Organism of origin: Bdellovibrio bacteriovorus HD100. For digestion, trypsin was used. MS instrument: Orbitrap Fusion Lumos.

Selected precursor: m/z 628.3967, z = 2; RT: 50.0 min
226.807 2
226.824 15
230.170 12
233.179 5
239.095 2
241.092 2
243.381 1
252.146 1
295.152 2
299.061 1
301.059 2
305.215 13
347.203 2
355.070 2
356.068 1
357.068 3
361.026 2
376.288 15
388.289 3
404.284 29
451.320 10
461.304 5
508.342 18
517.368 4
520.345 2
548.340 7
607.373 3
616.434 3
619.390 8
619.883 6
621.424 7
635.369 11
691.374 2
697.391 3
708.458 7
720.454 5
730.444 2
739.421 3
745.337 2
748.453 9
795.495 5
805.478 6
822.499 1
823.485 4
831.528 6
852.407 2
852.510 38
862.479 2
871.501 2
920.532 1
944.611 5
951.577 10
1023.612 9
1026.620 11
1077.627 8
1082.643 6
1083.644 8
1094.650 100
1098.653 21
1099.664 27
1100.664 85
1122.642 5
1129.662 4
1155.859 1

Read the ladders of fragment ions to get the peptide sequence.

Precursor neutral mass is 1254.779 Da (m/z 628.3967, charge state 2+).

y fragments, read from the C-terminus, starting with one water and one proton (19.018):
y1 451.320: +432.302 = K(+304.21)
y2 508.342: +57.022 = G
y3 621.424: +113.082 = L/I
y4 708.458: +87.034 = S
y5 795.495: +87.037 = S
y6 852.510: +57.015 = G
Last y ion to whole peptide (MH+): 403.28 = V with the terminal +304.21

The b-ion series, read from the N-terminus, with a start of 1.007 (one proton):
b1 404.284: +403.277 = V with the terminal +304.21
b2 461.304: +57.020 = G
b3 548.340: +87.036 = S
b4 635.369: +87.029 = S
b5 748.453: +113.084 = L/I
b6 805.478: +57.025 = G
Taking water and the last b ion from MH+ leaves 432.30 = K(+304.21)

The peptide assignment is (tmtpro)-VGSSLGK(tmtpro), for which the calculated mass is 1254.779 Da. The steps do not tell L from I, so the letters chosen there are not shown by the ladders.

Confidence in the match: almost certain, 99%
Identified fragments:
y1	451.320
y2	508.342
y3	621.424
y4	708.458
y5	795.495
y6	852.510
b1	404.284
b2	461.304
b3	548.340
b4	635.369
b5	748.453
b6	805.478
b5-H2O	730.444
a1	376.288
a3	520.345
a4	607.373
a5	720.454
parent-H2O(2+)	619.390
parent-NH3(2+)	619.883
cleaved tag	305.215